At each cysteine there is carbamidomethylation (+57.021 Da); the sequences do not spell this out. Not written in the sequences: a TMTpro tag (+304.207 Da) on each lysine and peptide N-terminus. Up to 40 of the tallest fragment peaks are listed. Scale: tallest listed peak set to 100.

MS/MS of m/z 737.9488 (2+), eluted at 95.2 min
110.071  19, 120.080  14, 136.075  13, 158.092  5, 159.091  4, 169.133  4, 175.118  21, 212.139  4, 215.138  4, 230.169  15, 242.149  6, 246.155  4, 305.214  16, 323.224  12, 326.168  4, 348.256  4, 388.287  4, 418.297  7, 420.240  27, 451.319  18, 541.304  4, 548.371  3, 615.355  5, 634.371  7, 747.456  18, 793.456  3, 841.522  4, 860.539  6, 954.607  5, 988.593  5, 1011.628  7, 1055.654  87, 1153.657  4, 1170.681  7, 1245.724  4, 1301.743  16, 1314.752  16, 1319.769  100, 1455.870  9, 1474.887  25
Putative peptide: N[Deamidated]TLLIAGLQAR - 99%
Modified residues: deamidation on N1
Molecular formula: C59[13C]7H116N16[15N]2O19
Mass error: -0.6 ppm
Cleavages seen: 8 of 10
From protein: Dolichyl-diphosphooligosaccharide--protein glycosyltransferase 48 kDa subunit (Ddost, O54734)
Species: Mus musculus
Neutral mass: 1473.883 Da
Order taken from the database: A6-G7, L8-Q9
Marked peaks:
110.071  19 (unassigned), 120.080  14 (unassigned), 136.075  13 (unassigned), 158.092  5 (y(1)-NH3), 159.091  4 (unassigned), 169.133  4 (unassigned), 175.118  21 (y(1)), 212.139  4 (unassigned), 215.138  4 (unassigned), 230.169  15 (unassigned), 242.149  6 (int. IAG), 246.155  4 (y(2)), 305.214  16 (tag ion), 323.224  12 (unassigned), 326.168  4 (unassigned), 348.256  4 (unassigned), 388.287  4 (unassigned), 418.297  7 (unassigned), 420.240  27 (b(1)), 451.319  18 (unassigned), 541.304  4 (unassigned), 548.371  3 (unassigned), 615.355  5 (y(6)), 634.371  7 (b(3)), 747.456  18 (b(4)), 793.456  3 (unassigned), 841.522  4 (y(8)), 860.539  6 (b(5)), 954.607  5 (y(9)), 988.593  5 (b(7)), 1011.628  7 (unassigned), 1055.654  87 (y(10)), 1153.657  4 (unassigned), 1170.681  7 (unassigned), 1245.724  4 (unassigned), 1301.743  16 (unassigned), 1314.752  16 (unassigned), 1319.769  100 (unassigned), 1455.870  9 (unassigned), 1474.887  25 (parent)

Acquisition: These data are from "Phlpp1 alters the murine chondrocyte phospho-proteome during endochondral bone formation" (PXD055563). The material is from Mus musculus. The sample: material: chondrocytes; extract: total protein (unenriched); fraction: 10. Digestion protease: trypsin. Instrument used: Orbitrap Fusion Lumos.